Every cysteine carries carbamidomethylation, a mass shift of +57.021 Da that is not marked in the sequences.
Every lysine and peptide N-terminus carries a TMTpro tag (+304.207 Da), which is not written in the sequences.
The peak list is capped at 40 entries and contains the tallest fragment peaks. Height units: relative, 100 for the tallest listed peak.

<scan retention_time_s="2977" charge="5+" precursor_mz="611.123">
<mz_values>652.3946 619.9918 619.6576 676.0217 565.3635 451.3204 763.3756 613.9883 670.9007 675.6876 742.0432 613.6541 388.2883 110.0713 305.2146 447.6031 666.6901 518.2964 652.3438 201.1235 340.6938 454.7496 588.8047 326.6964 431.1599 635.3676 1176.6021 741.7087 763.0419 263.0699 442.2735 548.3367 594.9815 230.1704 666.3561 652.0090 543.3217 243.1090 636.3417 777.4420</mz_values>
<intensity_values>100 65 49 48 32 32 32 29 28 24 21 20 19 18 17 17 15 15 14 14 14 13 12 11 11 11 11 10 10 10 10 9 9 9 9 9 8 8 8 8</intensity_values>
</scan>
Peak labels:
y1 +K: 451.3204
y2 +N: 565.3635
y3 +S: 652.3946
b1 +H: 442.2735
b2 +T: 543.3217
b3++ +H: 340.6938
b5++ +ID: 454.7496
b6++ +K: 670.9007
b6+++: 447.6031
b8+++ +PD: 518.2964
b11+++ +CSG: 619.6576
b12+++ +P: 652.0090
b13+++ +A: 675.6876
b15+++ +M(+15.99)D: 763.0419
y2-NH3: 548.3367
y3-NH3: 635.3676
int IS: 201.1235
int M(+15.99)D: 263.0699
int PAM(+15.99)D: 431.1599
imm. H: 110.0713
intact tag: 305.2146
b11+++ iso1: 619.9918
b12+++ iso1: 652.3438
b13+++ iso1: 676.0217
ID: HTHIDKPDCSGPAM(+15.99)DISNK (prob. 0.99)
Calculated monoisotopic mass: 3050.5735 Da
Intensity explained: 72%

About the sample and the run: Species in the dataset: Acyrthosiphon pisum and Mus musculus. Experimental condition: material: tissue membrane protein fraction (pooled TMT mix of six tissues); tmt channels: kidney, heart, brain, liver, brown adipose tissue, white adipose tissue (2 replicates each), tissue mixture; extract: SDC-ACE enriched de-palmitoylated peptides; method: TMTpro labelling, high pH RP fractionation, Orbitrap Exploris 480, HCD; fraction: high pH fraction 05. The digest was prepared with trypsin. Dissociation method: HCD.